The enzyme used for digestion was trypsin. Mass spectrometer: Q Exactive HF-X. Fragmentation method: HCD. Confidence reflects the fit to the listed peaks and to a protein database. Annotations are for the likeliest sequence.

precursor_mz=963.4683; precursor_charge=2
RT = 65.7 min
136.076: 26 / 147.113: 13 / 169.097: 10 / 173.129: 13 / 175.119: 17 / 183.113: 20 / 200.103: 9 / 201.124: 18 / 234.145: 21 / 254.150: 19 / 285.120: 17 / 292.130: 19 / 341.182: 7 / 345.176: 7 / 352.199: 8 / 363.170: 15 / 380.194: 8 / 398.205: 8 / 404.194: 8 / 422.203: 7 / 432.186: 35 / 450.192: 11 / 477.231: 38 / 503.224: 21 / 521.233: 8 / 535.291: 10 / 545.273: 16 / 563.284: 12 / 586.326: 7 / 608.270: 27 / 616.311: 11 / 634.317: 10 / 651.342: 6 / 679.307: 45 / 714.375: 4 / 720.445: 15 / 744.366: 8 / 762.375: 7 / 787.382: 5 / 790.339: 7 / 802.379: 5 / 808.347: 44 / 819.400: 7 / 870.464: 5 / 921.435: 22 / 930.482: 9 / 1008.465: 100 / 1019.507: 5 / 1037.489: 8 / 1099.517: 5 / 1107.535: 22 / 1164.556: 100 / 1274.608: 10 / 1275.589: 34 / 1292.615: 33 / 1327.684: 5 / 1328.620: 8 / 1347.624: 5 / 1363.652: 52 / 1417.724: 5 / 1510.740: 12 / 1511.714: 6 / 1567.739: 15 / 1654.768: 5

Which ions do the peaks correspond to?
147.11 → y1
234.15 → y2
477.23 → y4
608.27 → y5
679.31 → y6
808.35 → y7
921.44 → y8
1008.47 → y9
1107.54 → y10
1164.56 → y11
1292.62 → y12
1363.65 → y13
1567.74 → y15
1654.77 → y16
201.12 → b2
563.28 → b6
634.32 → b7
762.38 → b8
819.40 → b9
345.18 → y3-H2O
790.34 → y7-H2O
1274.61 → y12-H2O
1275.59 → y12-NH3
183.11 → b2-H2O
254.15 → b3-H2O
341.18 → b4-H2O
398.21 → b5-H2O
545.27 → b6-H2O
616.31 → b7-H2O
744.37 → b8-H2O
802.38 → b9-NH3
173.13 → a2
535.29 → a6
200.10 → internal-AQ
292.13 → internal-SGF
404.19 → internal-GFAQ

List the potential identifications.
LSASGFAQGVSIEAMNESK, 99%